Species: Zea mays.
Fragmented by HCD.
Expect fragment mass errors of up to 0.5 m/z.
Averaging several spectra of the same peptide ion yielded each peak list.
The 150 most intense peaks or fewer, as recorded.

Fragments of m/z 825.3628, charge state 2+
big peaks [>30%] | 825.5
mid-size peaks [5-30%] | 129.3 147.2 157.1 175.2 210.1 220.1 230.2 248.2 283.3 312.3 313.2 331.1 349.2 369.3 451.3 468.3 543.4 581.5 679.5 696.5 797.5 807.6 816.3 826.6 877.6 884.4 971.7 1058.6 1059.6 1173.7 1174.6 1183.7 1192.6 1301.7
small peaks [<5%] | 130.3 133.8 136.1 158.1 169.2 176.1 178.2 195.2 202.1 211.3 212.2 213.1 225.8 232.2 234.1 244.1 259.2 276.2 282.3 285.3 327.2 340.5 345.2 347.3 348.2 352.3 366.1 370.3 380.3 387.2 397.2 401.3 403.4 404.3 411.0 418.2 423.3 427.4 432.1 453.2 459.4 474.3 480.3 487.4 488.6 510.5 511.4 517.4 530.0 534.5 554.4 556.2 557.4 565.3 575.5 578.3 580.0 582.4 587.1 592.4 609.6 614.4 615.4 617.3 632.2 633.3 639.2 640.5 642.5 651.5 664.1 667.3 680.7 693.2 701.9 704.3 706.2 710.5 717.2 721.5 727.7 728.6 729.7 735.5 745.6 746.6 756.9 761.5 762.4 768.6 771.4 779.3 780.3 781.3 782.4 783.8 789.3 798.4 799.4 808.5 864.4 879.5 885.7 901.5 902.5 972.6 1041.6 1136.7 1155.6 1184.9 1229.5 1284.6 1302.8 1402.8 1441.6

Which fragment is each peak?
y1 +R at 175.2, y2 +H at 312.3, y3 +G at 369.3, y4 +V at 468.3, y5 +L at 581.5, y6 +D at 696.5, y7 +T at 797.5, y8 +S at 884.4, y9 +S at 971.7, y10 +S at 1058.6, y10 2+ at 530.0, y11 +D at 1173.7, y12 +Q at 1301.7, y13 +T at 1402.8, y14 2+ +S at 745.6, b2 +C[+57.0215]S at 248.2, b3 +T at 349.2, b5 +QD at 592.4, y4-NH3 at 451.3, y10-NH3 at 1041.6, y11-H2O at 1155.6, y12-NH3 at 1284.6, b2-H2O at 230.2, b3-H2O at 331.1, b4-H2O at 459.4, a2 at 220.1, y6-NH3 or b6 at 679.5, y3 isotope at 370.3, y5 isotope at 582.4, y7 isotope at 798.4, y9 isotope at 972.6, y10 isotope at 1059.6, y11 isotope at 1174.6, y12 isotope at 1302.8

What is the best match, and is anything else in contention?
C[+57.0215]STQDSSSTDLVGHR
Probability correct: 99%

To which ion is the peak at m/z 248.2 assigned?
Peak at m/z 248.2, assigned b2: the first 2 residues (CS), charge 1+.

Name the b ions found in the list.
b2, b3 and b5.

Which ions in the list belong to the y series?
y1, y2, y3, y4, y5, y6, y7, y8, y9, y10, y11, y12, y13 and y14.